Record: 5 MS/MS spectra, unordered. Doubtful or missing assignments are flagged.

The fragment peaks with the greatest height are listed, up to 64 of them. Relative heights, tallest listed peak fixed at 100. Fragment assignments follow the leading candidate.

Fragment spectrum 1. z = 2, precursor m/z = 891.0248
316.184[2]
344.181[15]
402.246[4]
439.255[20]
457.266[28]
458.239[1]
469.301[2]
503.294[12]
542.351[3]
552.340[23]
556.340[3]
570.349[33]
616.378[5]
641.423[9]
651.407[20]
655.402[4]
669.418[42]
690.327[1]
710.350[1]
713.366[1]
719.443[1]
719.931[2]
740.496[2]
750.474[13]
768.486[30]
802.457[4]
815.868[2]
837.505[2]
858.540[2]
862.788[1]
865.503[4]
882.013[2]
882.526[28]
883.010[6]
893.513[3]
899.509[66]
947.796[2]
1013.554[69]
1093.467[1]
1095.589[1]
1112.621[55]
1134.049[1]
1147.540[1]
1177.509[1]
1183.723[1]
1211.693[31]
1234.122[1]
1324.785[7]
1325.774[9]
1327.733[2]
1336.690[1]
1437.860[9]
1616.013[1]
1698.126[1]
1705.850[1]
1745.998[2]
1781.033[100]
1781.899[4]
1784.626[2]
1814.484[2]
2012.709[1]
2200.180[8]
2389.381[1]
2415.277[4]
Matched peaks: 316.184 a2, 344.181 b2, 402.246 y3, 439.255 b3-H2O, 457.266 b3, 503.294 y4, 542.351 a4, 552.340 b4-H2O, 570.349 b4, 616.378 y5, 641.423 a5, 651.407 b5-H2O, 669.418 b5, 740.496 a6, 750.474 b6-H2O, 768.486 b6, 802.457 y6, 865.503 b7-NH3, 882.013 parent-H2O^2, 882.526 b7, 899.509 y7, 1013.554 y8, 1095.589 y9-NH3, 1112.621 y9, 1211.693 y10, 1324.785 y11, 1437.860 y12, 1781.033 parent
Top candidate: EK(hib)LLVVNPWLTQVR - 90%
Mods: hydroxyisobutyrylation on K2
Elemental formula: C83H137N21O22
Theoretical neutral mass: 1780.0247 Da

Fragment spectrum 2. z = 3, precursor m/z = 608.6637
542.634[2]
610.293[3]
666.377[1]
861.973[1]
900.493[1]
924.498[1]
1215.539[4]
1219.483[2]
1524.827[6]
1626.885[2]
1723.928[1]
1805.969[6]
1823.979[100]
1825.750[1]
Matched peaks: 542.634 y13^3, 666.377 y5, 861.973 y14^2, 900.493 y7, 924.498 b8, 1524.827 y12, 1823.979 parent
Top candidate: TPTPVHYKPHGTK(hib)FK - 35%

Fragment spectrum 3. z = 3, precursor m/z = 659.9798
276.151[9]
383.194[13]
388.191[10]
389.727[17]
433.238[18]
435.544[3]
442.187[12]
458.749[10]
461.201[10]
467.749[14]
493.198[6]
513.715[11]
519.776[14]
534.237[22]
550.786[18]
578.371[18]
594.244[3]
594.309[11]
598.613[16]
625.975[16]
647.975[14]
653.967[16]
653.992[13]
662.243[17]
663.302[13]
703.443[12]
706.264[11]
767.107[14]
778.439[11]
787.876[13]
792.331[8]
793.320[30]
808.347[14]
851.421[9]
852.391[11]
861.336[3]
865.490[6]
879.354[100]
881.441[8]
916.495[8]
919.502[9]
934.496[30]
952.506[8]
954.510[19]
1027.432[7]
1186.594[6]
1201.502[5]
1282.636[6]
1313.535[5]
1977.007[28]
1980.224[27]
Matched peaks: 276.151 y2, 389.727 b6^2, 433.238 b7^2, 467.749 b8-H2O^2, 513.715 y8^2, 534.237 y4, 578.371 b4, 653.967 parent-H2O^3, 778.439 b6, 792.331 y6, 861.336 y7-H2O, 865.490 b7, 879.354 y7, 934.496 b8-H2O, 952.506 b8, 1186.594 b10
Top candidate: LHLK(hib)AESSFSEEEEEK - 90%
Mods: hydroxyisobutyrylation on K4
Elemental formula: C85H132N20O34
Theoretical neutral mass: 1976.9215 Da

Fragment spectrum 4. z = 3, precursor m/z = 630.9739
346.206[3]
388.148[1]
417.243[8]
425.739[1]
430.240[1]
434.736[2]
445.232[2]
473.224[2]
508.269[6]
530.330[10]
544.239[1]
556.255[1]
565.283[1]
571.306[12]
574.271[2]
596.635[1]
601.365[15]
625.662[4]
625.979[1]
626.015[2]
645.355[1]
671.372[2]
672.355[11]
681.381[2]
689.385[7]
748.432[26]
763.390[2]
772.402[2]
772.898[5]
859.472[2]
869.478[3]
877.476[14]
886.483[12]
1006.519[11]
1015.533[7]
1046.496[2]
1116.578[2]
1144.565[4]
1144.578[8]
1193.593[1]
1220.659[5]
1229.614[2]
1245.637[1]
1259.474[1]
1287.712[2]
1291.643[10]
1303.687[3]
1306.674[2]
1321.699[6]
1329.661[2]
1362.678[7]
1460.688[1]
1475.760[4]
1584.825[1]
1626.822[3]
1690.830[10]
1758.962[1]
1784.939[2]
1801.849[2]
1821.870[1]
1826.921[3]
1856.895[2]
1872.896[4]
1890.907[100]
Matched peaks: 544.239 b4-H2O, 571.306 y9^2, 681.381 y5, 763.390 y12-H2O^2, 772.402 y12^2, 1329.661 y11, 1460.688 b12, 1626.822 y13-CH4SO, 1690.830 y13, 1801.849 y14-H2O, 1890.907 parent
Top candidate: AEM(ox)K(hib)TSMESLIHHFK - 40%

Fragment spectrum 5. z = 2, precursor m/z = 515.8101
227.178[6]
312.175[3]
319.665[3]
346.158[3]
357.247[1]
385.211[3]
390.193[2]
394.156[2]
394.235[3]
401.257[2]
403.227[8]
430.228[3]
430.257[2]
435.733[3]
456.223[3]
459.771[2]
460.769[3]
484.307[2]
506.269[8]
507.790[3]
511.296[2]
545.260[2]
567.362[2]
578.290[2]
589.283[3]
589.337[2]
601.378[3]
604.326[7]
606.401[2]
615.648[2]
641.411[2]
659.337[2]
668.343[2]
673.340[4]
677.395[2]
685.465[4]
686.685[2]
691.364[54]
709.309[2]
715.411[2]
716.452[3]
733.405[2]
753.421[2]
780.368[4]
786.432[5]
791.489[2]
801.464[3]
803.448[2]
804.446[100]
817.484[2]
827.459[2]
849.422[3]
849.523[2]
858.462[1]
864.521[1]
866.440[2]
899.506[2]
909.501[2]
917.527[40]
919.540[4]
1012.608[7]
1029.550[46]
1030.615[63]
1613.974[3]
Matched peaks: 227.178 b2, 390.193 y4, 430.228 int. SK(hib)GA, 604.326 y5, 641.411 b5, 673.340 y6-H2O, 691.364 y6, 786.432 y7-H2O, 804.446 y7, 899.506 y8-H2O, 917.527 y8, 1030.615 parent
Top candidate: LLLSK(hib)GADK - 85%
Mods: hydroxyisobutyrylation on K5
Elemental formula: C46H83N11O15
Theoretical neutral mass: 1029.6070 Da

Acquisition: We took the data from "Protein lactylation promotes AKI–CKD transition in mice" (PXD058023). The sample under study is from Mus musculus. Protein digestion was performed with trypsin. The peptides were measured on timsTOF Pro. Processing: isotope clusters collapsed and converted to charge 1; other peaks left as measured.